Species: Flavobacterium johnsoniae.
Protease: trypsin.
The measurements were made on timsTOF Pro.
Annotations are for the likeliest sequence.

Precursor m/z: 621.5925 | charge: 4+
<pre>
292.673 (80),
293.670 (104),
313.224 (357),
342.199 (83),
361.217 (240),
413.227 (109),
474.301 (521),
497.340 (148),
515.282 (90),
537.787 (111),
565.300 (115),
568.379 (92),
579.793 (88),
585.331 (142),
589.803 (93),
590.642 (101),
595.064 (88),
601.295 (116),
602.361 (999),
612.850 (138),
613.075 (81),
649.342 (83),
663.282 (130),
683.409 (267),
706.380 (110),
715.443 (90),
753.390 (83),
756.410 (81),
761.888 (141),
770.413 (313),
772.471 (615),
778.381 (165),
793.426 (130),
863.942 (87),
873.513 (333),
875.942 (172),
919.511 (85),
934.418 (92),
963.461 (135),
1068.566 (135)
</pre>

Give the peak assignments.
361.217,y3 +VSR
474.301,y4 +I
602.361,y5 +Q
715.443,y6 +I
772.471,y7 +G
873.513,y8 +T
313.224,b3 +AKL
497.340,b5 +AL
568.379,b6 +A
683.409,b7 +D
612.850,b12^2
770.413,b15^2 +ADE
585.331,y5-NH3
761.888,b15-NH3^2
875.942,b18-H2O^2

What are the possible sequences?
AKLALADLKADNADEATGIQIVSR
Match confidence: near certain

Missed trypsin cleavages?
The enzyme failed to cut after K2 and K9, giving a count of 2.